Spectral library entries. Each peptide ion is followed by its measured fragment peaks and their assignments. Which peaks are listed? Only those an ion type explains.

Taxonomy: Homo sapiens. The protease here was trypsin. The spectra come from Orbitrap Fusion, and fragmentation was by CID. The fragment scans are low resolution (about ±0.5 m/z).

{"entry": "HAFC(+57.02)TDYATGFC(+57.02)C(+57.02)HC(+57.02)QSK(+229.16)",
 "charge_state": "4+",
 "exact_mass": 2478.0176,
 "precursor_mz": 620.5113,
 "masses": [604.86, 757.46, 577.36, 706.73, 678.40, 505.39, 553.86, 732.22, 783.99, 534.26, 483.74, 471.52, 525.01, 792.97, 966.32, 636.41, 448.26, 895.28, 733.22, 376.26, 896.32, 444.82],
 "heights": [100, 83, 76, 76, 72, 55, 48, 39, 37, 36, 27, 22, 19, 18, 17, 16, 16, 16, 14, 13, 11, 10],
 "annotation": ["y7++", "y10++", "b14+++ or y12-H2O+++", "y9++", "y8++", "y10+++", "b10-H2O++", "b6", "y11-H2O++", "b9++", "b8++", "y9+++", "y6++ or b9-H2O++", "y11++", "b8", "b11++", "b7++", "b7", "b6 13C", "y1", "b7 13C", "y5++"]}
Chance of being right: 0.99

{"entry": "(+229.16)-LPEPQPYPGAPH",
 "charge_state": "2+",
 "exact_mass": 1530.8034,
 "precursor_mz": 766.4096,
 "masses": [1279.63, 1054.51, 478.19, 1189.53, 794.33, 569.22, 738.27, 253.03, 963.43, 235.12, 757.07, 1055.47, 1280.61, 343.18, 315.24, 1208.57],
 "heights": [100, 76, 49, 35, 33, 23, 20, 19, 18, 16, 13, 12, 10, 9, 5, 4],
 "annotation": ["b10", "b7", "y5", "y11", "b5", "b3", "y7", "y2", "y9", "y2-H2O", "parent-H2O++", "b7 13C", "b10 13C", "b1", "a1", "b9"]}
Chance of being right: 0.99